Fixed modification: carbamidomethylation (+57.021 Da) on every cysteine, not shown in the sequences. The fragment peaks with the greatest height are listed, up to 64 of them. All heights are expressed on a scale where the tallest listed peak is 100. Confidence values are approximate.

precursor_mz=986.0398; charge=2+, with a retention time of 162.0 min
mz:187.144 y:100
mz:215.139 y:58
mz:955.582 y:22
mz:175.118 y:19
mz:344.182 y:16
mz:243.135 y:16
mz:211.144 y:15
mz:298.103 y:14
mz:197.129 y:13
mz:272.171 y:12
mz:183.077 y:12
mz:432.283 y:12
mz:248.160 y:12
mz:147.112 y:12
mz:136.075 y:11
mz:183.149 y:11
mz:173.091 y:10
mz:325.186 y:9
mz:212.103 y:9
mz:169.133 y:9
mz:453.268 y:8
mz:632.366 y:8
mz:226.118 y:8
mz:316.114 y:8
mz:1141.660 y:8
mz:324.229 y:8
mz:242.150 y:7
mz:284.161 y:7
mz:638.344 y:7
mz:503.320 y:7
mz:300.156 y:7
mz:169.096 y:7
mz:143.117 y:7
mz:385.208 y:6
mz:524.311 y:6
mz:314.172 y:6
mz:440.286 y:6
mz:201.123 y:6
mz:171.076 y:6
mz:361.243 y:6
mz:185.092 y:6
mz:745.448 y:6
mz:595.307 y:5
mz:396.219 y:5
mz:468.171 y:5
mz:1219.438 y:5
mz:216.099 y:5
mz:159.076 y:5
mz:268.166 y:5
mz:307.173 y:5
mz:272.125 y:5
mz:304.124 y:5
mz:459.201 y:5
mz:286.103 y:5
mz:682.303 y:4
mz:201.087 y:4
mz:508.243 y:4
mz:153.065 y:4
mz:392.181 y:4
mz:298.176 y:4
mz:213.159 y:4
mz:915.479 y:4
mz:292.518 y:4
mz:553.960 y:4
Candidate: TLEADSTLANPLLEAALTK (99%)
Chemical formula: C86H147N21O31
Mass error: +4.0 ppm
Matched intensity: 65%
Bond coverage: 10 of 18
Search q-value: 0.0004
Protein match: Uncharacterized protein (CHLRE_17g728150v5, A8J6T1)
Protein positions: 115-133
Organism: Chlamydomonas reinhardtii
Measured neutral mass: 1970.065 Da
Explained peaks: y1 at 147.112, EA-CO internal at 173.091, EA-H2O internal at 183.077, PL-CO internal at 183.149, a2 at 187.144, b2-H2O at 197.129, EA internal at 201.087, PL internal at 211.144, NP internal at 212.103, b2 at 215.139, LE internal at 243.135, y2 at 248.160, EAA internal at 272.125, EAD-H2O internal at 298.103, LEA internal at 314.172, EAD internal at 316.114, PLL internal at 324.229, NPL internal at 325.186, b3 at 344.182, y3 at 361.243, LEAA internal at 385.208, y4 at 432.283, PLLE internal at 453.268, y5 at 503.320, PLLEA internal at 524.311, y6 at 632.366, y7 at 745.448, y9 at 955.582

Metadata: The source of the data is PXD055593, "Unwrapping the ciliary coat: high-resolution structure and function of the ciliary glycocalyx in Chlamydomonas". Species sampled: Chlamydomonas reinhardtii. enzyme=trypsin. Spectra were recorded on Q Exactive HF using HCD fragmentation.